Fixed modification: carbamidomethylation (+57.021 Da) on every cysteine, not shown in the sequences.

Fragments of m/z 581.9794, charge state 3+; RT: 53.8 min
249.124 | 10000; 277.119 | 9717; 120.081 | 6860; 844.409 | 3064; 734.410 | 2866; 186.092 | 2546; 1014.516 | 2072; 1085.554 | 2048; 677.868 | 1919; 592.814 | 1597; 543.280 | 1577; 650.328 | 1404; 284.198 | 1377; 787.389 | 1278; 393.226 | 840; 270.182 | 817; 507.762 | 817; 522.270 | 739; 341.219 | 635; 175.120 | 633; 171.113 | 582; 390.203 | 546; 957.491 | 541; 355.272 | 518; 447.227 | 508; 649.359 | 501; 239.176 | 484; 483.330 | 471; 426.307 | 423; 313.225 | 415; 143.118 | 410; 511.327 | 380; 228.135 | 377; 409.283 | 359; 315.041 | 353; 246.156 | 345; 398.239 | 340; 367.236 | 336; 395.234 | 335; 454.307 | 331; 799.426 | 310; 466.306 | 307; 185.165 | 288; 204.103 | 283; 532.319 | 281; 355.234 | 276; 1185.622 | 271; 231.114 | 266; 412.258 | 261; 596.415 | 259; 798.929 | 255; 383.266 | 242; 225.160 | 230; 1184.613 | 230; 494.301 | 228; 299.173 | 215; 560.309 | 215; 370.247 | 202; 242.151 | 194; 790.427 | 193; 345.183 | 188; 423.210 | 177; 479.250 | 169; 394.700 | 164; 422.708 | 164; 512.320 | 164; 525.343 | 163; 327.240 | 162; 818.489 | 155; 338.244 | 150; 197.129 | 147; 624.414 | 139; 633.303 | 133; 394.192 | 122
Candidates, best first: {"FELGLVAGLGHQEFAR": "firm"}
Modifications: none | Calculated monoisotopic mass: 1742.9104 Da | Bond coverage: 15 of 15 | Order taken from the database: none
What each peak is:
120.081,Imm-F
143.118,internal LG-CO
171.113,internal LG
175.120,y1
228.135,internal VAG
242.151,internal AGL
246.156,y2
249.124,a2
270.182,internal GLV
277.119,b2
284.198,internal LGL
299.173,internal AGLG
341.219,internal GLVA
383.266,internal LGLV
390.203,b3
393.226,y3
422.708,y7 2+
423.210,y7 2+ isotope
447.227,b4
479.250,y8 2+
507.762,y9 2+
522.270,y4
532.319,a5
543.280,y10 2+
560.309,b5
592.814,y11 2+
633.303,y5-NH3
649.359,y12 2+
650.328,y5
677.868,y13 2+
734.410,y14 2+
787.389,y6
798.929,y15 2+
799.426,y15 2+ isotope
844.409,y7
957.491,y8
1014.516,y9
1085.554,y10
1184.613,y11
1185.622,y11 isotope

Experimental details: The material is from Homo sapiens. The data were collected using HCD fragmentation.